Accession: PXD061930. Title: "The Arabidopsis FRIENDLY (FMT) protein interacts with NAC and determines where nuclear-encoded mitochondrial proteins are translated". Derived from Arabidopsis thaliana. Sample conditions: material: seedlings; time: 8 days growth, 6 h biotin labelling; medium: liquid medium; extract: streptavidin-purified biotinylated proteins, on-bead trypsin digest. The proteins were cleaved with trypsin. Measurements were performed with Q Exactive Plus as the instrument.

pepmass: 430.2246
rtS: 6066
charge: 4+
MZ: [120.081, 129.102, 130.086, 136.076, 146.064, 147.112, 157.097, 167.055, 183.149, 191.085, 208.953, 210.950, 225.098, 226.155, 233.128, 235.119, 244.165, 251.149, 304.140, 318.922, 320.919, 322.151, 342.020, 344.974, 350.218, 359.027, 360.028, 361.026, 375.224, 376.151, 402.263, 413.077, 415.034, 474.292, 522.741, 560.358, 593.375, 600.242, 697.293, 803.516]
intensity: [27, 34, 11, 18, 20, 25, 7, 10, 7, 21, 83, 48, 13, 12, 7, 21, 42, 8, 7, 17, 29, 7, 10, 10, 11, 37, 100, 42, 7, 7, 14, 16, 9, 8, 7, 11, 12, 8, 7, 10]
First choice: MSPHSPYDPLHLVPK 90%
PTMs: none; Bonds covered: 4 of 14; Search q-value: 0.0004; Neutral mass: 1716.869 Da; Order taken from the database: M1-D8, P9-L10, H11-V13
Peaks accounted for:
m/z 244.17: y2
m/z 129.10: y1-H2O
m/z 147.11: y1
m/z 191.09: a2
m/z 136.08: immonium Y
m/z 402.26: y7²⁺
m/z 226.16: y2-H2O
m/z 593.38: y5
m/z 130.09: y1-NH3
m/z 803.52: y7